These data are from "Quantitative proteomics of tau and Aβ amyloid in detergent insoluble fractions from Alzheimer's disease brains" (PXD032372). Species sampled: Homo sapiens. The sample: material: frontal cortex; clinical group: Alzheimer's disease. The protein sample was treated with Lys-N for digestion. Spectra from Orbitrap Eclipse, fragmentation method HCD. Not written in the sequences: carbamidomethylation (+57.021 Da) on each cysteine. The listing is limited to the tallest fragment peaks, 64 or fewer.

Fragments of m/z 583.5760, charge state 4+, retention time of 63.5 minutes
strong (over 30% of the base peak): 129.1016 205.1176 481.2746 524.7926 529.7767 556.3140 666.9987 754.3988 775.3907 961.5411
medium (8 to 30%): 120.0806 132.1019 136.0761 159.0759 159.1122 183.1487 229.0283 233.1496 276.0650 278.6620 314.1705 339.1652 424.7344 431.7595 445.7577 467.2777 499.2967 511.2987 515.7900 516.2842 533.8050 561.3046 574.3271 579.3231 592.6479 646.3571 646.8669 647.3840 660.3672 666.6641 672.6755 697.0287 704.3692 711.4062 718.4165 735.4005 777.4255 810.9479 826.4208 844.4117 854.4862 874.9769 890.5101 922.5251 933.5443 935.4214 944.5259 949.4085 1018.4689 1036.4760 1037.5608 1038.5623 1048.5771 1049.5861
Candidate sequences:
1. KVLNQQLTN[+0.9840]HIRDTLPGLRN	85%
Mods: deamidation on N9 | Chemical formula: C100H171N33O31 | Backbone bonds with an ion: 5 of 19 | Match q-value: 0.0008 | From protein: Dynamin-1 (DNM1, Q05193) | Organism: Homo sapiens | Neutral mass: 2330.275 Da | Order taken from the database: K1-Q5, T8-N9, H10-L15, P16-N20
Annotated peaks:
m/z 556.3140: y5
m/z 278.6620: y5++
m/z 646.3571: y11++
m/z 754.3988: y13++
m/z 810.9479: y14++
m/z 874.9769: y15++
m/z 711.4062: b6
m/z 579.3231: prec-NH3++++